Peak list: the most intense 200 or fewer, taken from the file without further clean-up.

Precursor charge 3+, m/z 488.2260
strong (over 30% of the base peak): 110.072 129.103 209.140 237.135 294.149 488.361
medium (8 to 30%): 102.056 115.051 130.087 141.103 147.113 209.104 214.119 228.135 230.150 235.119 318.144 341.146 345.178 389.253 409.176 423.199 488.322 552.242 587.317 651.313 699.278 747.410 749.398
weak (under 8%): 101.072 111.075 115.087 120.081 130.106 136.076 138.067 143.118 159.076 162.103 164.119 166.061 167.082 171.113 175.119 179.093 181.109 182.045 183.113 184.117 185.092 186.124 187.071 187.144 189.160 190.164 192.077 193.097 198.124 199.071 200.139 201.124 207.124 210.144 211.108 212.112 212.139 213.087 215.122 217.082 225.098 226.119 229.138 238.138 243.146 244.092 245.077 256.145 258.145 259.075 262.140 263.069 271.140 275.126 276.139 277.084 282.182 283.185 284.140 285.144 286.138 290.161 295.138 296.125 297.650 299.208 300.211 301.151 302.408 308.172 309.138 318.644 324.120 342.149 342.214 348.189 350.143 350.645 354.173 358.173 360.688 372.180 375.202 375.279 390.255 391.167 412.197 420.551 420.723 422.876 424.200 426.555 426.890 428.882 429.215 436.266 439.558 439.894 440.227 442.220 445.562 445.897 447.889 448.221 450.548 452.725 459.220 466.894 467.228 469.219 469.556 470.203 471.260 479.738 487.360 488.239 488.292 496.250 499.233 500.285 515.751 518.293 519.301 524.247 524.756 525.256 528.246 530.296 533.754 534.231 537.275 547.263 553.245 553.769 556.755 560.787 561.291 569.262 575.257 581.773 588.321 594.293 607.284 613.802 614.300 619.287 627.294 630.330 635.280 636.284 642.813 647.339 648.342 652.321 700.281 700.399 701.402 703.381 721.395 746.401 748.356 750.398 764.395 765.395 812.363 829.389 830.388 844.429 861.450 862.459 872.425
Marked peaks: y1 (147.113), y2 (294.149), y3 (409.176), y4 (651.313), y5 (764.395), b2 (237.135), b3 (308.172), b4 (423.199), b5 (552.242), b6 (699.278), b6 2+ (350.143), b7 (812.363), y1-H2O (129.103), y1-NH3 (130.087), y2-CH4SO (230.150), y2-H2O (276.139), y3-CH4SO (345.178), y3-H2O (391.167), y4-CH4SO (587.317), y5-CH4SO (700.399), b3-H2O (290.161), b5-H2O (534.231), b6-CH4SO (635.280), a2 (209.140), a5 (524.247), parent-CH4SO 3+ (466.894), internal-VA-CO (143.118), internal-AD-CO (159.076), internal-VA (171.113), internal-AD (187.071), internal-DE-CO (217.082), internal-DE (245.077), internal-EM(+15.99)-H2O (259.075), internal-DM(+15.99) (263.069), internal-EM(+15.99) (277.084), internal-VAD (286.138), internal-K(+114.04)D (358.173), internal-LK(+114.04)D (471.260), imm. E (102.056), imm. H (110.072), imm. H isotope (111.075), y1-H2O isotope (130.106), a2 isotope (210.144), b2 isotope (238.138), b6 2+ isotope (350.645), b4 isotope (424.200), parent-CH4SO 3+ isotope (467.228), b5 isotope (553.245), y4-CH4SO isotope (588.321), b6-CH4SO isotope (636.284), y4 isotope (652.321), b6 isotope (700.281), y5-CH4SO isotope (701.402), y5 isotope (765.395)
Sequence: HVADEM(+15.99)LK(+114.04)DM(+15.99)K 99%
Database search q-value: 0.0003 | Protein match: Adenylate cyclase type 3 (ADCY3, O60266) | Residues: 286-296 | Protein's organism: Homo sapiens | Neutral mass: 1461.656 Da | Order taken from the database: H1-V2

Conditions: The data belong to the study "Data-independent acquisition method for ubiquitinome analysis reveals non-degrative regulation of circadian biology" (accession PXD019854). The sample comes from Homo sapiens. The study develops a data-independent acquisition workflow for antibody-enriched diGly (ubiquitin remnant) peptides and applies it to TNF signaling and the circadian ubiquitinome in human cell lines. Conditions of this sample: strain: U2OS; material: cells; treatment: MG132 (proteasome inhibitor); dose: 10 µM; time: 4 h; medium: DMEM with 10% fetal bovine serum; extract: diGly (K-ε-GG) antibody enrichment; fraction: pool P2. Protein cleavage by trypsin. These are HCD spectra acquired on Q Exactive.